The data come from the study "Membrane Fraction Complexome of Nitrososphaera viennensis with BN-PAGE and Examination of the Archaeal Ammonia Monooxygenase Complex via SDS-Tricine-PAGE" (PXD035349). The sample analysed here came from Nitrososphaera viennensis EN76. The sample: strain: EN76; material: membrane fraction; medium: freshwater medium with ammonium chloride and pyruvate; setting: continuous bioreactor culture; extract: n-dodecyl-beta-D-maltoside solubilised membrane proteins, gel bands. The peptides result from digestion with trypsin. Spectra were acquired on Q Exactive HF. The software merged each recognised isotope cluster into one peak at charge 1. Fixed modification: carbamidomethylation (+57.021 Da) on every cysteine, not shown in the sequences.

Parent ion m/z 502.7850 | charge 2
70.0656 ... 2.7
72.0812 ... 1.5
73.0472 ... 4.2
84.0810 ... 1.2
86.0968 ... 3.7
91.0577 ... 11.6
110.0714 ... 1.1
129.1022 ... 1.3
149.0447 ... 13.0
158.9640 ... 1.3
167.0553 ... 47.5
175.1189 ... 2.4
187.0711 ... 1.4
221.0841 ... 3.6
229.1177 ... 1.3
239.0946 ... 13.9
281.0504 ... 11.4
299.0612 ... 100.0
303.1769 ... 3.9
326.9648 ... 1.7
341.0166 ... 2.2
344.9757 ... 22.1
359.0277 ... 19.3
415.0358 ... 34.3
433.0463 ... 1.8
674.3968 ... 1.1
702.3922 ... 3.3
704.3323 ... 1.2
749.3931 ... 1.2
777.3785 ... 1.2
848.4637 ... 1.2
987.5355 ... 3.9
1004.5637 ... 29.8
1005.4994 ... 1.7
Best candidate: RVVAFEQR
Confidence: 0.90
PTMs: none
Calculated monoisotopic mass: 1003.5563 Da
Bonds covered: 4 of 7
Ions assigned: 175.1189 -> y1, 303.1769 -> y2, 749.3931 -> y6, 848.4637 -> y7, 702.3922 -> b6, 674.3968 -> a6, 1004.5637 -> prec, 72.0812 -> imm. V